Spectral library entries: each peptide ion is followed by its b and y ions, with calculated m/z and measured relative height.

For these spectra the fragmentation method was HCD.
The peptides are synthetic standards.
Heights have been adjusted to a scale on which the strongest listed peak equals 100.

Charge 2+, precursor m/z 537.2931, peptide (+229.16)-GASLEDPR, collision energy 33
1. 175.119;4% y(1)
2. 272.172;100% y(2)
3. 358.229;1% b(2)
4. 445.261;1% b(3)
5. 687.387;1% b(5)
6. 802.414;38% b(6)

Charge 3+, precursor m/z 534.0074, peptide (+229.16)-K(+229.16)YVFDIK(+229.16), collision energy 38
1. 294.218;27% b(1) 2+
2. 375.749;54% b(2) 2+
3. 376.276;27% y(1)
4. 425.284;54% b(3) 2+
5. 489.360;62% y(2)
6. 498.818;15% b(4) 2+
7. 556.331;100% b(5) 2+
8. 587.428;8% b(1)
9. 604.387;27% y(3)
10. 612.873;8% b(6) 2+
11. 750.491;4% b(2)
12. 751.455;35% y(4)
13. 850.524;8% y(5)
14. 1013.587;8% y(6)
15. 1111.655;8% b(5)

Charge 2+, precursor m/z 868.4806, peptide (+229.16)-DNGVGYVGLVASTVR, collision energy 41
1. 175.119;100% y(1)
2. 274.187;9% y(2)
3. 345.197;70% b(1)
4. 375.235;5% y(3)
5. 459.240;20% b(2)
6. 462.267;13% y(4)
7. 516.262;35% b(3)
8. 533.304;11% y(5)
9. 561.319;3% y(11) 2+
10. 615.330;21% b(4)
11. 632.373;6% y(6)
12. 672.351;33% b(5)
13. 745.457;3% y(7)
14. 802.478;16% y(8)
15. 835.415;34% b(6)
16. 901.547;8% y(9)
17. 934.483;8% b(7)
18. 991.505;28% b(8)
19. 1064.610;5% y(10)
20. 1104.589;12% b(9)
21. 1121.631;13% y(11)
22. 1203.657;3% b(10)
23. 1220.700;4% y(12)
24. 1277.721;28% y(13)
25. 1391.764;9% y(14)

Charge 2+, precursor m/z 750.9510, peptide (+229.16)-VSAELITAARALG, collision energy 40
1. 189.123;7% y(2)
2. 329.239;59% b(1)
3. 416.271;40% b(2)
4. 487.308;30% b(3)
5. 558.336;11% y(6)
6. 616.350;91% b(4)
7. 621.374;28% b(10) 2+
8. 656.893;8% b(11) 2+
9. 659.383;17% y(7)
10. 713.435;3% b(12) 2+
11. 729.434;100% b(5)
12. 772.468;18% y(8)
13. 842.518;40% b(6)
14. 885.552;30% y(9)
15. 943.566;13% b(7)
16. 1014.603;17% b(8)
17. 1085.640;23% b(9)
18. 1172.663;59% y(12)

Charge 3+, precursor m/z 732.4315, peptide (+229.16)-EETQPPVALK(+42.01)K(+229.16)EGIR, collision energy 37
1. 175.119;41% y(1)
2. 288.203;2% y(2)
3. 345.224;39% y(3)
4. 359.213;29% b(1)
5. 416.266;3% y(5) 2+
6. 474.267;8% y(4)
7. 488.255;37% b(2)
8. 501.319;5% y(6) 2+
9. 557.861;6% y(7) 2+
10. 589.303;42% b(3)
11. 593.379;8% y(8) 2+
12. 642.914;2% y(9) 2+
13. 691.440;19% y(10) 2+
14. 717.362;100% b(4)
15. 739.966;71% y(11) 2+
16. 803.996;2% y(12) 2+
17. 814.414;2% b(5)
18. 831.525;6% y(5)
19. 854.520;3% y(13) 2+
20. 861.514;4% b(11) 2+
21. 919.041;5% y(14) 2+
22. 926.035;5% b(12) 2+
23. 954.546;4% b(13) 2+
24. 1001.630;7% y(6)
25. 1010.536;7% b(7)
26. 1011.088;9% b(14) 2+
27. 1081.573;4% b(8)
28. 1114.715;8% y(7)
29. 1185.752;13% y(8)
30. 1194.657;2% b(9)
31. 1284.820;3% y(9)
32. 1381.873;12% y(10)
33. 1478.926;11% y(11)

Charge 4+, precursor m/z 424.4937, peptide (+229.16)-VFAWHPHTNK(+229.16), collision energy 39
1. 296.187;1% y(3) 2+
2. 329.239;86% b(1)
3. 364.716;25% y(4) 2+
4. 376.276;54% y(1)
5. 413.243;25% y(5) 2+
6. 435.745;9% b(5) 2+
7. 476.307;99% b(2)
8. 481.772;2% y(6) 2+
9. 490.319;48% y(2)
10. 547.344;100% b(3)
11. 552.801;3% b(7) 2+
12. 591.366;59% y(3)
13. 728.425;13% y(4)
14. 733.423;26% b(4)
15. 825.478;11% y(5)
16. 870.482;8% b(5)

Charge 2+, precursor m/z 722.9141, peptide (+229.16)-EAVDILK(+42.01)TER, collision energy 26
1. 175.119;51% y(1)
2. 304.162;5% y(2)
3. 359.213;39% b(1)
4. 405.209;9% y(3)
5. 430.250;25% b(2)
6. 529.318;20% b(3)
7. 571.337;6% b(8) 2+
8. 575.315;6% y(4)
9. 644.345;100% b(4)
10. 688.399;8% y(5)
11. 757.429;22% b(5)
12. 801.483;67% y(6)
13. 870.513;23% b(6)
14. 916.510;15% y(7)
15. 1015.578;11% y(8)
16. 1040.619;17% b(7)
17. 1086.615;21% y(9)
18. 1270.709;15% b(9)

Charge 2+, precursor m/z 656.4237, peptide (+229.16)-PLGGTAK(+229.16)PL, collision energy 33
1. 229.155;3% y(2)
2. 440.307;15% b(2)
3. 497.328;6% b(3)
4. 542.350;100% b(7) 2+
5. 554.350;4% b(4)
6. 586.413;5% y(3)
7. 590.876;3% b(8) 2+
8. 726.435;6% b(6)
9. 758.497;2% y(5)
10. 815.519;5% y(6)
11. 872.540;16% y(7)
12. 1083.693;9% b(7)

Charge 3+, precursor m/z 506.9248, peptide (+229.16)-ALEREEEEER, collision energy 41
1. 175.119;100% y(1)
2. 301.207;37% b(1)
3. 304.162;60% y(2)
4. 350.221;14% b(4) 2+
5. 414.291;41% b(2)
6. 433.204;18% y(3)
7. 479.264;20% b(6) 2+
8. 488.720;11% y(7) 2+
9. 543.334;25% b(3)
10. 543.785;25% b(7) 2+
11. 562.247;22% y(4)
12. 608.306;23% b(8) 2+
13. 691.289;24% y(5)
14. 820.332;22% y(6)